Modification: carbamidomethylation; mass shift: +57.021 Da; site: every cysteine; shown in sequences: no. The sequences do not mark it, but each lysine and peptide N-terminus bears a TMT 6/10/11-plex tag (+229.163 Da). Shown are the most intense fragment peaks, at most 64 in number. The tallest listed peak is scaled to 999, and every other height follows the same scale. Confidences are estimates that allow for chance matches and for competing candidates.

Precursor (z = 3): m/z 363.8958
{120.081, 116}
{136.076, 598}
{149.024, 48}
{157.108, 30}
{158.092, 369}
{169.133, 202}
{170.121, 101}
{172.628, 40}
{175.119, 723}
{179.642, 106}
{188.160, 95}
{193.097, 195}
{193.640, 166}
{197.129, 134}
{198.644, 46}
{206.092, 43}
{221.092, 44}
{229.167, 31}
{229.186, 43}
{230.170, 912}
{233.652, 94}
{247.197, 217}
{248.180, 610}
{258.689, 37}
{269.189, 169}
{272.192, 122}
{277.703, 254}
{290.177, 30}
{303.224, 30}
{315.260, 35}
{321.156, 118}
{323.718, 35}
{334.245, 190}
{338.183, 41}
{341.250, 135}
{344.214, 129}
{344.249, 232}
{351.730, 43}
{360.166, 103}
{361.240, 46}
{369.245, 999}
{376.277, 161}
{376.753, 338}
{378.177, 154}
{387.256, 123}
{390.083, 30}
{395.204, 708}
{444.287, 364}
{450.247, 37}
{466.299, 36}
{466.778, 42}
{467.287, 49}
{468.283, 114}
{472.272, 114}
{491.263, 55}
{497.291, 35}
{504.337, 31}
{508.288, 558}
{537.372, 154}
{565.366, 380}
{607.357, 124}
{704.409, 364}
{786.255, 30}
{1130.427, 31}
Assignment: RPVLGYR (confident, 99%)
Explained intensity: 54%
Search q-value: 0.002
Protein: AT-rich interactive domain-containing protein 4B (ARID4B, Q4LE39)
Position in protein: 330-336
Protein's organism: Homo sapiens
Neutral mass: 1088.666 Da
Fragment matches:
- 136.076: imm. Y
- 157.108: y1-H2O+
- 158.092: y1-NH3+
- 169.133: int. PV-CO
- 175.119: y1+
- 193.097: int. GY-CO
- 193.640: b1++
- 197.129: int. PV
- 221.092: int. GY
- 230.170: tag ion
- 233.652: b2-NH3++
- 321.156: y2-NH3+
- 338.183: y2+
- 376.753: b5++
- 378.177: y3-NH3+
- 395.204: y3+
- 466.299: b2-NH3+
- 491.263: y4-NH3+
- 508.288: y4+
- 565.366: b3-NH3+
- 607.357: y5+
- 704.409: y6+

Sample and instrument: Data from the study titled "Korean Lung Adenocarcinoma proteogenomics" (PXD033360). The sample originates from Homo sapiens. The protein sample was treated with trypsin for digestion. Instrument and fragmentation method: Q Exactive, HCD.